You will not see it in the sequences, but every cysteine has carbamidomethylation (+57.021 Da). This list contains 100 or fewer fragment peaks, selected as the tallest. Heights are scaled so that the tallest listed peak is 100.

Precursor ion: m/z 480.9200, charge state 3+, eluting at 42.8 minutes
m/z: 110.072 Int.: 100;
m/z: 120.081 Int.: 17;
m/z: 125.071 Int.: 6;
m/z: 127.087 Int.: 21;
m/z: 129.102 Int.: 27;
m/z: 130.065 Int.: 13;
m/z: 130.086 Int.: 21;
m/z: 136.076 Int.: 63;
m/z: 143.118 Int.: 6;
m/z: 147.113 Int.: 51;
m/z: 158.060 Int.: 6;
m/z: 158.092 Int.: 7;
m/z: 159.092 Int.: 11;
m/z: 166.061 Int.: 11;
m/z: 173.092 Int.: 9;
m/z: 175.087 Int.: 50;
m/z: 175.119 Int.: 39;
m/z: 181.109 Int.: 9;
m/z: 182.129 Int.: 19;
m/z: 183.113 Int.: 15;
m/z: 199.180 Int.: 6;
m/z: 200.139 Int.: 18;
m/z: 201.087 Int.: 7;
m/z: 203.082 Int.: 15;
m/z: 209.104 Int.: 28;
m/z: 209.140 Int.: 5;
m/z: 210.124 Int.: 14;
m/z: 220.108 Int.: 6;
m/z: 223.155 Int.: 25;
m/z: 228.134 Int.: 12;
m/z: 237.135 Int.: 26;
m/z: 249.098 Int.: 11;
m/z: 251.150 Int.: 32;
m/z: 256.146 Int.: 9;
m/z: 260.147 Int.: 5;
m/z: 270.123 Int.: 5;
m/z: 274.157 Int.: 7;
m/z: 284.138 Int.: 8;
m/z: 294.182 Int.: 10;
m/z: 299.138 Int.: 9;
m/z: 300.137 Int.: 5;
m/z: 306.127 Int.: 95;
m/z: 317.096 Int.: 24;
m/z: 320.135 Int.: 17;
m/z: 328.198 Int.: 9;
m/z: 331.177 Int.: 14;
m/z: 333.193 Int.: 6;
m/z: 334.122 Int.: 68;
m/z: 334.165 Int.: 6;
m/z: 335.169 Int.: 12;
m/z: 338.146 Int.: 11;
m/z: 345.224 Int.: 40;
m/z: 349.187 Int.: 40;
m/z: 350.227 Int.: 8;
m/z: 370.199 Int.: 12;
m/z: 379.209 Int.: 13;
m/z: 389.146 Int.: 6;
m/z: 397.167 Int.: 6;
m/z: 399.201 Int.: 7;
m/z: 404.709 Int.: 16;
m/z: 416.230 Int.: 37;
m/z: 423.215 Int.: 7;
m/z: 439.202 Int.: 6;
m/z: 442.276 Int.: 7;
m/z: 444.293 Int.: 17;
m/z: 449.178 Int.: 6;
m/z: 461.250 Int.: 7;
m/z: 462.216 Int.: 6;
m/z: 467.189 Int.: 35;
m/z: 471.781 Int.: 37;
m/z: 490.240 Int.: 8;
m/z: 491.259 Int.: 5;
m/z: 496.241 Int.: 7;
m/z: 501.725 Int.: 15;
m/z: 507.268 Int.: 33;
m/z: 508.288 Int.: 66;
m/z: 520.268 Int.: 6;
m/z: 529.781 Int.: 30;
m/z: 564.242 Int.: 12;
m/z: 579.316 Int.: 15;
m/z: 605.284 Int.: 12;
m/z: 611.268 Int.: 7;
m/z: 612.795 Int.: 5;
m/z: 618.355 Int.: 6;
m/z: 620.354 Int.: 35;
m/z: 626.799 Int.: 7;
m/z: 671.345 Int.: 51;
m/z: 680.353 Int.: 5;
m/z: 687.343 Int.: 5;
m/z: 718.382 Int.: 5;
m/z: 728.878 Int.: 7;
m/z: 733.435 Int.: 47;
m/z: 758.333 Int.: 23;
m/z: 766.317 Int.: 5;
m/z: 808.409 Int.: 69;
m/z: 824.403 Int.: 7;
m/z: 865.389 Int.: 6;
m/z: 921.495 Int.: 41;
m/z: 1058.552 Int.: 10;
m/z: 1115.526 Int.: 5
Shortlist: {"PWVHLHYYGLR": "90%"}
Elemental formula: C71H97N19O14; Calculated mass: 1439.7462 Da; Error: -5.6 ppm; Intensity explained: 32%; Backbone bonds with an ion: 8 of 10; Protein: DNA-directed RNA polymerase III subunit RPC5 (POLR3E, Q9NVU0); Position in protein: 204-214; Species: Homo sapiens
Fragment assignments: 110.07 [immonium H] | 136.08 [immonium Y] | 158.09 [y1-NH3] | 159.09 [immonium W] | 175.12 [y1] | 256.15 [a2] | 284.14 [b2] | 328.20 [y3-NH3] | 345.22 [y3] | 404.71 [y6^2] | 423.22 [int. WVH] | 461.25 [y7^2] | 491.26 [y4-NH3] | 508.29 [y4] | 520.27 [b4] | 529.78 [y8^2] | 579.32 [y9^2] | 671.35 [y5] | 808.41 [y6] | 921.50 [y7] | 1058.55 [y8]

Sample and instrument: Sampled organism(s): Homo sapiens. Fragmentation technique: HCD.